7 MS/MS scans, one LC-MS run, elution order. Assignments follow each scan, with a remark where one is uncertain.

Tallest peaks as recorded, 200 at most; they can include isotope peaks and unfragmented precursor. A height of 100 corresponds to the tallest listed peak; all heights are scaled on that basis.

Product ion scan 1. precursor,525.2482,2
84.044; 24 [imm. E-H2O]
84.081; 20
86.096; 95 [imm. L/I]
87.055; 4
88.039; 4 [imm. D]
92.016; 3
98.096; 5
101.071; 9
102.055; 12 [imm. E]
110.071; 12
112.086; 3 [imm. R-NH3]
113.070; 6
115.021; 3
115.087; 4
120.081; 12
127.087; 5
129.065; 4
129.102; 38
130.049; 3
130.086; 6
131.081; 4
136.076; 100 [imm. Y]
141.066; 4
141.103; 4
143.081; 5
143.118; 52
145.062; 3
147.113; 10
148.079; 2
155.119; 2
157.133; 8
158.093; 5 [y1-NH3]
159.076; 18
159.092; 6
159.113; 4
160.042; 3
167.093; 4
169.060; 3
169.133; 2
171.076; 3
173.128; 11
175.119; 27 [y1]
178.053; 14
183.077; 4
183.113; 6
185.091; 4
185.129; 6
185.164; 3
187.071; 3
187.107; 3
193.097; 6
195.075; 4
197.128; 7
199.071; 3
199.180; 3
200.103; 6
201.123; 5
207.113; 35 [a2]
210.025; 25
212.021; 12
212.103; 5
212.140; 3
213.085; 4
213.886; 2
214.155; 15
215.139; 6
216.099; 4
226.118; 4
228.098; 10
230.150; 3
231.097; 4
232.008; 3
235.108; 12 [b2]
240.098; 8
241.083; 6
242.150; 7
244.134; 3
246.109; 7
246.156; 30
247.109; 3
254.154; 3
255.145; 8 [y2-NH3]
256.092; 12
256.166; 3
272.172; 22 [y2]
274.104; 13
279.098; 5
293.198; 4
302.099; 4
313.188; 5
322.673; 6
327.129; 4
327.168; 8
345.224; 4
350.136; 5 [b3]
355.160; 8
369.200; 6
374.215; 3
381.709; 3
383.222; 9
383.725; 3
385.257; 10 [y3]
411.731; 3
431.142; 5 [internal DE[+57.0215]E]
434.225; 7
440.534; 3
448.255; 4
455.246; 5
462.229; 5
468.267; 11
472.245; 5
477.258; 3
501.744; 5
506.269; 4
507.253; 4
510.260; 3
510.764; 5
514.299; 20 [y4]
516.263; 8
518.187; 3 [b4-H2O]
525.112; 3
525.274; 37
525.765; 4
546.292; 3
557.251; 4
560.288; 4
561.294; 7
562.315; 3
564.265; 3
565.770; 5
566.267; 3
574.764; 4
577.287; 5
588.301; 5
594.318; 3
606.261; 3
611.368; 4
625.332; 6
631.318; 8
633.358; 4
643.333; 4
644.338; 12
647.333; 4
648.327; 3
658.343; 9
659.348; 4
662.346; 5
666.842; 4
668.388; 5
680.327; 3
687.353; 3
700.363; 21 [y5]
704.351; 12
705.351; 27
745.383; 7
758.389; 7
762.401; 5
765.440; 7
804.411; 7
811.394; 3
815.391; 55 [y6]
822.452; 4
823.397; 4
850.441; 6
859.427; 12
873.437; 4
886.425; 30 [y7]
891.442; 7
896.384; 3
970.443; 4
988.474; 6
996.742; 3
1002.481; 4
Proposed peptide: YADE[+57.0215]EIPR, probability 0.70
Neutral mass: 1048.482 Da

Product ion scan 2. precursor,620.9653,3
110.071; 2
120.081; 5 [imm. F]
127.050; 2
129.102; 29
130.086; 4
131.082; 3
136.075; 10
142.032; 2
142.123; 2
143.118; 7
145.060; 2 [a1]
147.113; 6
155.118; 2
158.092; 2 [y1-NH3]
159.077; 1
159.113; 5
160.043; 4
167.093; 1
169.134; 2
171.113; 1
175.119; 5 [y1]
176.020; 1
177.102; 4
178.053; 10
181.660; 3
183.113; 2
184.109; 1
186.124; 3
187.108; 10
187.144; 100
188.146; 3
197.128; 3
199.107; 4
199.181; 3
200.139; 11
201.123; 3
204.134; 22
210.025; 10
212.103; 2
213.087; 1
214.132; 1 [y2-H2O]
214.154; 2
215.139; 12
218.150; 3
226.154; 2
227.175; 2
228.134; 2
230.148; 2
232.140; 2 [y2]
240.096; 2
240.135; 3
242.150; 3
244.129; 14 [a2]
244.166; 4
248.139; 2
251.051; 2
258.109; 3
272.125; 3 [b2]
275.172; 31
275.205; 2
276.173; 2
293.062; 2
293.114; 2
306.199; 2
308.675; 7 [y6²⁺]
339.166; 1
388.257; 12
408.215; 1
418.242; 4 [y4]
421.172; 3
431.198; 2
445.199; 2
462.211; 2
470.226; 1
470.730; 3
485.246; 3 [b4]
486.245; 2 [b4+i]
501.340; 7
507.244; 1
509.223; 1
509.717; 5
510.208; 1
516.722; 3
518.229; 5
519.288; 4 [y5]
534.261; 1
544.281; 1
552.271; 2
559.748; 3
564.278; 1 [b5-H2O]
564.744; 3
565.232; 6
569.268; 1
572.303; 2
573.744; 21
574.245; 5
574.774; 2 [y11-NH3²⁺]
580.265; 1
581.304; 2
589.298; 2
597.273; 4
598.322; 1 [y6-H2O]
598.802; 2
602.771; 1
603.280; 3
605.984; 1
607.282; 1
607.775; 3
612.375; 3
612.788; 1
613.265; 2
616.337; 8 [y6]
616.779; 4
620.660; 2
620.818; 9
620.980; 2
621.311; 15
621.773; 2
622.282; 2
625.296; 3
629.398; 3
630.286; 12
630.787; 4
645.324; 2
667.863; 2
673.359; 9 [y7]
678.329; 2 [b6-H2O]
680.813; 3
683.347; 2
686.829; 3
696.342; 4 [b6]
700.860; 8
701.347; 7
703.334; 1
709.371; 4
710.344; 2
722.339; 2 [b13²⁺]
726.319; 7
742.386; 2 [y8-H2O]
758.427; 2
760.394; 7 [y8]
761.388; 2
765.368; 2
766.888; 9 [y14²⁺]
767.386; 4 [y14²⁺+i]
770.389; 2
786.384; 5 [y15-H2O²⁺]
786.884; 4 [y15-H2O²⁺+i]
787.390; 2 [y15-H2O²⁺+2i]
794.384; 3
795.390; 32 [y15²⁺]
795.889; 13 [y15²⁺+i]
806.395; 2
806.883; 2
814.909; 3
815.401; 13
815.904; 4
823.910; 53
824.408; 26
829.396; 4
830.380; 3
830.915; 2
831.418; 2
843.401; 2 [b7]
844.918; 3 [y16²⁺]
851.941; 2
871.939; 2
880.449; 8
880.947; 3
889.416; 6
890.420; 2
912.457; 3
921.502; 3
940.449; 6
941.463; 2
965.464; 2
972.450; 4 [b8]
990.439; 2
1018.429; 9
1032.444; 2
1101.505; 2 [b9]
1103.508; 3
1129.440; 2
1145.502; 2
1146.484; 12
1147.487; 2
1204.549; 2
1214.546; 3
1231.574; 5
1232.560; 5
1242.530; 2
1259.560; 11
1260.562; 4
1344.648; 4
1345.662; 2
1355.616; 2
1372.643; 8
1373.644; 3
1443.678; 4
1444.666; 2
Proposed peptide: D[+57.0215]VGRPNFEESGPTSVGR, probability 0.65 or [+57.0215]-DVGRPNFEESGPTSVGR, probability 0.25
Too few site-determining ions to place the modification firmly.
Protein: GRB10-interacting GYF protein 2 (Gigyf2, Q6Y7W8) | Neutral mass: 1859.874 Da

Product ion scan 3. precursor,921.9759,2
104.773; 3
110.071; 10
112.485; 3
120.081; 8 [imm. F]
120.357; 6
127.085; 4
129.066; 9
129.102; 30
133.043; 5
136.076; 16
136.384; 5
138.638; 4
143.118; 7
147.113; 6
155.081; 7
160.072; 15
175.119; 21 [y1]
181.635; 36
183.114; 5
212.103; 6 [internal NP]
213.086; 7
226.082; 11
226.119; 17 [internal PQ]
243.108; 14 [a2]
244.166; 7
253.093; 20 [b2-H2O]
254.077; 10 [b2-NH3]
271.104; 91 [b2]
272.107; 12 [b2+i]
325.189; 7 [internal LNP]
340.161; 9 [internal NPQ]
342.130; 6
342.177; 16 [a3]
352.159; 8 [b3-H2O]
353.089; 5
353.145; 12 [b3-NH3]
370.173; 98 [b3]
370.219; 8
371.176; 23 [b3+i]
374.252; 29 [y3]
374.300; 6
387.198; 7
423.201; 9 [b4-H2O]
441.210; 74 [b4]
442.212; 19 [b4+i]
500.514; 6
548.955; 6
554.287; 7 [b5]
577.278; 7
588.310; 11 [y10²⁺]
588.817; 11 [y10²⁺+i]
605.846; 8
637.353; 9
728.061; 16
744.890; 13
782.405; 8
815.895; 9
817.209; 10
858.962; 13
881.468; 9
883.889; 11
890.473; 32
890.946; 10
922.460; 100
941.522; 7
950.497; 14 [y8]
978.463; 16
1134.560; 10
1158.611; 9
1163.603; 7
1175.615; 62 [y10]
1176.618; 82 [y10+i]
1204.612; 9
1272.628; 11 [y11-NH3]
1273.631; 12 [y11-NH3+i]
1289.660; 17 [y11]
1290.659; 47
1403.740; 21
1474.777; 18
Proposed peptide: [+27.9949]-NQVALNPQNTVFDAKR, probability 0.75
Neutral mass: 1841.937 Da

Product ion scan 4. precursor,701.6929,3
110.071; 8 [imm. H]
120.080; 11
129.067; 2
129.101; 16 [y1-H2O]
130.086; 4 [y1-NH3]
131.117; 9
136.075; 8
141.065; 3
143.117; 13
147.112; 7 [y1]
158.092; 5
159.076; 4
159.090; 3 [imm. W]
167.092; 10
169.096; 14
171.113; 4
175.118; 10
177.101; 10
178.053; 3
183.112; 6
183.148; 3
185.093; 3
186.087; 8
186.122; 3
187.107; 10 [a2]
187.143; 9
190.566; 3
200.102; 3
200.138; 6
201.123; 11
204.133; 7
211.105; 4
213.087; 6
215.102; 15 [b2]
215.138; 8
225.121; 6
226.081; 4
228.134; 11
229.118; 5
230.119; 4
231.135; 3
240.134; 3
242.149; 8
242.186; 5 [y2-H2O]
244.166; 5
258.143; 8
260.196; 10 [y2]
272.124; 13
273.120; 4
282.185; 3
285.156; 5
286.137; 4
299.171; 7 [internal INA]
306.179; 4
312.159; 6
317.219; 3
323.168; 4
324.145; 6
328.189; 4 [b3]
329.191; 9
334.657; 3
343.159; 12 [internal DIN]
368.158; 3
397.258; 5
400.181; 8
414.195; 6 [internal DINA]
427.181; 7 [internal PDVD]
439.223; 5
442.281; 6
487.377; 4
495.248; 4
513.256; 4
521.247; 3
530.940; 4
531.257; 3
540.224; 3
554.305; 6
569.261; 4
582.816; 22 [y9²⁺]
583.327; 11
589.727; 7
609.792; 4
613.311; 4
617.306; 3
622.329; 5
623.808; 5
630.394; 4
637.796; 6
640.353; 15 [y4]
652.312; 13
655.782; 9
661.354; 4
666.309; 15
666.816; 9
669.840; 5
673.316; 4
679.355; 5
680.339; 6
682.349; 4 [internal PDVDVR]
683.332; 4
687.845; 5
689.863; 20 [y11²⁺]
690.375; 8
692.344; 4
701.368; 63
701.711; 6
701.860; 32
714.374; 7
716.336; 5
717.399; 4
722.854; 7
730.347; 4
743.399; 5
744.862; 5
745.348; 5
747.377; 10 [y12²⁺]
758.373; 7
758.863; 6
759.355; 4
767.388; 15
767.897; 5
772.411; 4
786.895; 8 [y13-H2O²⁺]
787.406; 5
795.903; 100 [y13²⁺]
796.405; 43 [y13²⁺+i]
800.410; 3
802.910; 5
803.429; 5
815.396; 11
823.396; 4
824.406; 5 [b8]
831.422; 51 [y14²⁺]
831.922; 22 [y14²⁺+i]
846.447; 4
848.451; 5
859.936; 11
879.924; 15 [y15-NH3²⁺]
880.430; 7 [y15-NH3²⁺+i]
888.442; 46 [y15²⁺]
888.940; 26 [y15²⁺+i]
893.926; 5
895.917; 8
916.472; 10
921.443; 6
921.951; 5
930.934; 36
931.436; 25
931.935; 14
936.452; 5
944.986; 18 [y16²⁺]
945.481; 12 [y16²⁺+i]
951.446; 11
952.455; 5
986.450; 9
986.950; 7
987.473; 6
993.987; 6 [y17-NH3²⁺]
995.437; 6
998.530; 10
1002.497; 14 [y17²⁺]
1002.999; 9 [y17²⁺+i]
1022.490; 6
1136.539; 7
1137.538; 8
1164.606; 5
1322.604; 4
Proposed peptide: VDINAPDVDVRGPDWH[+57.0215]LK, probability 0.45 or VDINAPDVDVRGPD[+57.0215]WHLK, probability 0.20
Too few site-determining ions to place the modification firmly.
Neutral mass: 2102.057 Da

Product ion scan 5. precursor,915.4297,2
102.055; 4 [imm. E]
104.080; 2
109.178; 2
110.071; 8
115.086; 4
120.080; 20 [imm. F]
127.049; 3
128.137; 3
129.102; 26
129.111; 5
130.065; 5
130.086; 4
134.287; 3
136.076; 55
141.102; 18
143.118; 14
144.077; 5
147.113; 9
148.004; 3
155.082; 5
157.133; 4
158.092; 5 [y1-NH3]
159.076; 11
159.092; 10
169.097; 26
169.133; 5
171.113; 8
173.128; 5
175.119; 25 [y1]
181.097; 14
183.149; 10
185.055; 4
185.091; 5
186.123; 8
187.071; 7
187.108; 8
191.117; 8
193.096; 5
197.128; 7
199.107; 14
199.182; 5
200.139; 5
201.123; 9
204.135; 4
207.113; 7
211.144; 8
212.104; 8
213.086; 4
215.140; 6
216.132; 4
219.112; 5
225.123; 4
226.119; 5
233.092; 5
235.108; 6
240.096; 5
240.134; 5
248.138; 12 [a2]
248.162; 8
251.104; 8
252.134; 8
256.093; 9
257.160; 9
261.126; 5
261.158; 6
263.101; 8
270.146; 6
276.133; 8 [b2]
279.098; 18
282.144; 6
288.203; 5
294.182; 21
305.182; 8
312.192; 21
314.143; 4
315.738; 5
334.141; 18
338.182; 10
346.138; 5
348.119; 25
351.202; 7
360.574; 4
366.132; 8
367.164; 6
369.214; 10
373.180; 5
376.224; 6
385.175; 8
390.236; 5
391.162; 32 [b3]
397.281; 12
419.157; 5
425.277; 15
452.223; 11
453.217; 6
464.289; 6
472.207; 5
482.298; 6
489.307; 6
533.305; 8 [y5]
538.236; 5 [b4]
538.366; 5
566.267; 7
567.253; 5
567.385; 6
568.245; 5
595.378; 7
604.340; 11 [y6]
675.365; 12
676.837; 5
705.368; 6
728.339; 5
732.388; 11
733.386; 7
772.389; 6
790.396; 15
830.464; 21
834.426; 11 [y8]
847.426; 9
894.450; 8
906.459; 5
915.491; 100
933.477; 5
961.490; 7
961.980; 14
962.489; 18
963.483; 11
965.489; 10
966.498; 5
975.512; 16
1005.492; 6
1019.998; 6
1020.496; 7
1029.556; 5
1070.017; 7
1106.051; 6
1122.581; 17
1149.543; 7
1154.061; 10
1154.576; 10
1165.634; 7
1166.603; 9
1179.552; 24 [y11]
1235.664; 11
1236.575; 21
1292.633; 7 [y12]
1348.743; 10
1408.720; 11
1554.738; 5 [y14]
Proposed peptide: [+57.0215]-AFDFLSEETEASLASR, probability 0.40
Neutral mass: 1828.845 Da

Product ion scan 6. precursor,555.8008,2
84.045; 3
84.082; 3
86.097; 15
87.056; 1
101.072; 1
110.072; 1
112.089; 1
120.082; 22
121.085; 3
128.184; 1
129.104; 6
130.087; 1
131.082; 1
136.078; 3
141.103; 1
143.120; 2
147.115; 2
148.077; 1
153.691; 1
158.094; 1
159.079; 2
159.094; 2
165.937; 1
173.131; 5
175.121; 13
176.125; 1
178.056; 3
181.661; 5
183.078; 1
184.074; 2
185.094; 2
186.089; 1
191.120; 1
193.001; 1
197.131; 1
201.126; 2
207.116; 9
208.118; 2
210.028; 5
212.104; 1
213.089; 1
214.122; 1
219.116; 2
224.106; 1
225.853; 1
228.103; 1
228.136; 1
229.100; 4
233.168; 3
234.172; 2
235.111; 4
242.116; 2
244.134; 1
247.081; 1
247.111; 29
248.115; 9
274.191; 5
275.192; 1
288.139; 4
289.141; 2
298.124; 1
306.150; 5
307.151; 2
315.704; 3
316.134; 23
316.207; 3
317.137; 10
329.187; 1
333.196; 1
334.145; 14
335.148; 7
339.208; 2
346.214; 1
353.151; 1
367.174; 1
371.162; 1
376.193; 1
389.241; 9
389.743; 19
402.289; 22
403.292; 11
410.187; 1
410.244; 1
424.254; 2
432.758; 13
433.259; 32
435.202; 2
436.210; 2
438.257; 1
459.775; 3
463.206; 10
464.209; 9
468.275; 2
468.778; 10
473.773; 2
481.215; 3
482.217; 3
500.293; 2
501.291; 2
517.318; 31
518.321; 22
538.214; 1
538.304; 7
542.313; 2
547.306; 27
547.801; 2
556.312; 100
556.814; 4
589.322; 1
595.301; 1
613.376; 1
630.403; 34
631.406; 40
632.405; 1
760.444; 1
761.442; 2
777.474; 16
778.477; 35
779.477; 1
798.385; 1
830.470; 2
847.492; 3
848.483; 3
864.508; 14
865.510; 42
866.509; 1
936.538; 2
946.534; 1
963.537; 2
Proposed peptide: unidentified
Neutral mass: 1109.587 Da

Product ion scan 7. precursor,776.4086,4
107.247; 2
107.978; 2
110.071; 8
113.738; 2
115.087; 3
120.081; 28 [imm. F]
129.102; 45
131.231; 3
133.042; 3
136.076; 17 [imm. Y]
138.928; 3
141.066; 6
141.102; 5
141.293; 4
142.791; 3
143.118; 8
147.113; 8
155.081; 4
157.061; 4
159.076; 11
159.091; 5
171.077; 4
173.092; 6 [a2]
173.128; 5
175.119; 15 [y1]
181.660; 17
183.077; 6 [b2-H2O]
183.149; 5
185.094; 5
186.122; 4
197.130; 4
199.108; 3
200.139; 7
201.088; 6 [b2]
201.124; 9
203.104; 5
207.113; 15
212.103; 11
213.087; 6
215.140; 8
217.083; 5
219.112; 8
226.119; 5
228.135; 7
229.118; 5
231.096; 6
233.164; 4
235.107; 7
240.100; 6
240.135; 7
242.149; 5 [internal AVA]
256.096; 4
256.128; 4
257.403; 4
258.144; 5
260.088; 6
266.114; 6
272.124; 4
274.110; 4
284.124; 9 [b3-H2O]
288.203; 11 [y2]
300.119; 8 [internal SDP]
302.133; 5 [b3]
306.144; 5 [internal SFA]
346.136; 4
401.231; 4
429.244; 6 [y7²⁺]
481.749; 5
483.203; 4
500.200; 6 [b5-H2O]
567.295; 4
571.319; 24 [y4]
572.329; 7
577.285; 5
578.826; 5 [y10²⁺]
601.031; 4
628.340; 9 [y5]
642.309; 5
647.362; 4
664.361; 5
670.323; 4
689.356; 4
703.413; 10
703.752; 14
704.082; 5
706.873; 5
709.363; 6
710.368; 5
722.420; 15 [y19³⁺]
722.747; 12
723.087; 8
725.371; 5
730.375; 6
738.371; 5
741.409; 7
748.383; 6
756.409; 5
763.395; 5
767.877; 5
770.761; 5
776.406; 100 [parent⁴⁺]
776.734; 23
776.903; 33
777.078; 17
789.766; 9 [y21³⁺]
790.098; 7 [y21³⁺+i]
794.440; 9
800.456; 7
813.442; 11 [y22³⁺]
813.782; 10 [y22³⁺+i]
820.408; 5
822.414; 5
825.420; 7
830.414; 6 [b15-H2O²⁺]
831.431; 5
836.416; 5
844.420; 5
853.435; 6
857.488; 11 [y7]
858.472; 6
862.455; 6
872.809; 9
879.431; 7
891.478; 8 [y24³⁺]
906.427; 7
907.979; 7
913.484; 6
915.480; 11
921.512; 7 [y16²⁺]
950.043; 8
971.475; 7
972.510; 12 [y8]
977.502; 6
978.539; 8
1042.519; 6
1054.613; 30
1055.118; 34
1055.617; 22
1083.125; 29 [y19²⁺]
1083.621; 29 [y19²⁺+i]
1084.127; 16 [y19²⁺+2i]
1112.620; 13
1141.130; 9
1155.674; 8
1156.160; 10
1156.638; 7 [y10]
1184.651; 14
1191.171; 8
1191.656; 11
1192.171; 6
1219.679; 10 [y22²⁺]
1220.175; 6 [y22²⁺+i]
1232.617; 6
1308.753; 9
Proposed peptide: EATESFASDPILYRPVAVALDTKGPE[+57.0215]IR, probability 0.70
Neutral mass: 3101.605 Da

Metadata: The biological source of the sample is Mus musculus. Proteins were digested with trypsin. Run on Orbitrap Eclipse, fragmented with HCD.